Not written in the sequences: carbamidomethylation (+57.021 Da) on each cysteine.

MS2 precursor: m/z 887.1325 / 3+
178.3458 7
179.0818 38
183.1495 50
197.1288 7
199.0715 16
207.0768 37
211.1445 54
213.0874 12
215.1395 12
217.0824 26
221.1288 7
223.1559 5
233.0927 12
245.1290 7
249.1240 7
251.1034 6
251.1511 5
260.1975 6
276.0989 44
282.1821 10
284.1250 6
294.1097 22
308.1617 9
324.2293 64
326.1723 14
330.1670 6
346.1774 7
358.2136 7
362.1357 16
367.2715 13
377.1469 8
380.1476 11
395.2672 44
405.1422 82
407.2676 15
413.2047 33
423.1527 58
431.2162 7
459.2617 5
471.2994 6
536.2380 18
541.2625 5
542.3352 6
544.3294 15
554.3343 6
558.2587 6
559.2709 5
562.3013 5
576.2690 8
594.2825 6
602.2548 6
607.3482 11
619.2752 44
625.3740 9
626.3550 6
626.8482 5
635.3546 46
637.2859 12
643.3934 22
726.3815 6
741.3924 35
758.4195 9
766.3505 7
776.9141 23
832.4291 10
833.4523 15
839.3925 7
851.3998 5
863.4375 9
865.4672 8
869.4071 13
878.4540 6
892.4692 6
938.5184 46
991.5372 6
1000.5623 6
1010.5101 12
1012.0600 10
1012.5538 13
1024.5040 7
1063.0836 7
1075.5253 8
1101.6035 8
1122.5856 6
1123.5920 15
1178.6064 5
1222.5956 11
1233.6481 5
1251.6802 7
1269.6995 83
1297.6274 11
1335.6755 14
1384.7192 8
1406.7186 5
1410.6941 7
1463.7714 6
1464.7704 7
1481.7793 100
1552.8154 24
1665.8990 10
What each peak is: 260.1975 is y2, 407.2676 is y3, 544.3294 is y4, 643.3934 is y5, 758.4195 is y6, 1000.5623 is y8, 1101.6035 is y9, 1269.6995 is y11, 635.3546 is y11++, 1384.7192 is y12, 1481.7793 is y13, 741.3924 is y13++, 1552.8154 is y14, 776.9141 is y14++, 1665.8990 is y15, 833.4523 is y15++, 938.5184 is y17++, 1012.0600 is y18++, 207.0768 is b1, 294.1097 is b2, 423.1527 is b3, 536.2380 is b4, 637.2859 is b5, 1178.6064 is b10, 1251.6802 is y11-H2O, 626.8482 is y11-NH3++, 1463.7714 is y13-H2O, 1464.7704 is y13-NH3, 276.0989 is b2-H2O, 405.1422 is b3-H2O, 619.2752 is b5-H2O, 766.3505 is b6-H2O, 179.0818 is a1, 183.1495 is internal-PI-CO, 197.1288 is internal-IT-H2O, 199.0715 is internal-SE-H2O, 211.1445 is internal-PI, 213.0874 is internal-PD, 215.1395 is internal-IT, 217.0824 is internal-SE, 221.1288 is internal-TF-CO, 245.1290 is internal-FP, 249.1240 is internal-TF, 282.1821 is internal-LAP, 284.1250 is internal-APD, 324.2293 is internal-PIL, 330.1670 is internal-SEI, 346.1774 is internal-TFP, 358.2136 is internal-FPI, 395.2672 is internal-PILA, 431.2162 is internal-SEIT, 459.2617 is internal-ITFP, 471.2994 is internal-FPIL, 607.3482 is internal-PILAPD, 1012.5538 is y18++ M+1
Plausible peptides: {"(+43.01)-YSEITFPILAPDPATNKDVHFLK": "strong"}
Modifications: carbamylation on the N-terminus | Molecular formula: C124H187N29O36 | Calculated monoisotopic mass: 2658.3694 Da | Matched intensity: 76% | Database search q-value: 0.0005 | Precursor neutral mass: 2658.376 Da | Residues whose order the peaks leave open: P7-I8, P13-A14, N16-K17, L22-K23

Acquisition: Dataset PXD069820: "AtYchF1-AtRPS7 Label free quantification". Material from Arabidopsis thaliana was analysed. Total protein from 11-day-old whole seedlings, chloroform-methanol precipitation, urea lysis, DTT/iodoacetamide, overnight tryptic digestion, C18 desalting; label-free LC-MS/MS on an Orbitrap Fusion Lumos. Recorded for this sample: material: whole seedlings; time: 11 days old. Digest: trypsin. Acquisition details: instrument Orbitrap Fusion Lumos, fragmentation HCD.